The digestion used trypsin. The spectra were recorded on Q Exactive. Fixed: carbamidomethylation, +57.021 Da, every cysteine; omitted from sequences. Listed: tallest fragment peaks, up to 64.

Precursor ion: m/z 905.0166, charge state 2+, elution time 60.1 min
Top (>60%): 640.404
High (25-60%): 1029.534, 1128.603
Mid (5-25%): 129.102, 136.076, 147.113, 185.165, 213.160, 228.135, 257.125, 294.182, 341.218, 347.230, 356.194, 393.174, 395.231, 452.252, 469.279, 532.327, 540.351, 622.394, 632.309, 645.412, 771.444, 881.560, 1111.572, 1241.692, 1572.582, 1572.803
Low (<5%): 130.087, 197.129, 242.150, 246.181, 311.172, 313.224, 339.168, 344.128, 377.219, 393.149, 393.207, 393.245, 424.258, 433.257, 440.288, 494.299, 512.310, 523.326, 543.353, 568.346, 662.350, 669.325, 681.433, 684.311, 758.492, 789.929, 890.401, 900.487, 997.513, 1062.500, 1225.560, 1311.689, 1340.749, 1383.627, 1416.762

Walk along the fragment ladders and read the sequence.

Converting the precursor at m/z 905.0166 (2+) to neutral mass gives 1808.019 Da.

For the y series, read from the C-terminus and start from water plus a proton (19.018):
y1 147.113: +128.095 = K
y2 246.181: +99.068 = V
y3 347.230: +101.049 = T
y5 543.353: +196.123 = possibly P + V
y6 640.404: +97.051 = P
y7 771.444: +131.040 = M
y8 900.487: +129.043 = E
y9 1029.534: +129.047 = E
y10 1128.603: +99.069 = V
y11 1241.692: +113.089 = L/I
y12 1340.749: +99.057 = V
Subtracting the last y ion from MH+: 468.28 = a gap (residues unknown)

b ladder, starting at 1.007 for a proton, read from the N-terminus:
b2 213.160: +212.153 = possibly L/I + V
b3 341.218: +128.058 = Q
b? 469.279: +128.061 = possibly Q, or A + G
b? 568.346: +99.067 = V
b? 681.433: +113.087 = L/I

So far the sequence reads [212.153]Q[128.061]VLVEEMP[196.123]TVK, with masses in place of the unread parts. Any L could be I.

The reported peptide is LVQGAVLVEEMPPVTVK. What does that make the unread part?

- LV: calculated 212.152, observed 212.153
- GA: calculated 128.059, observed 128.061
- PV: calculated 196.121, observed 196.123
Calculated mass 1808.012 Da; observed 1808.019 Da.

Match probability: 99%
Assigned peaks:
mz,ion
640.40,y6
1128.60,y10
1029.53,y9
1241.69,y11
771.44,y7
452.25,b5-NH3
257.13,int(QGA)
341.22,b3
129.10,y1-H2O
469.28,b5
185.17,a2
347.23,y3
147.11,y1
228.14,int(VQ)
356.19,int(VQGA)
1111.57,y10-NH3
622.39,y6-H2O
294.18,int(PPV)
395.23,int(PPVT)
213.16,b2
540.35,a6
543.35,y5
494.30,int(PPVTV)
1340.75,y12
900.49,y8
568.35,b6
130.09,y1-NH3
681.43,b7
789.93,y15-H2O 2+
313.22,a3
197.13,int(PV)
246.18,y2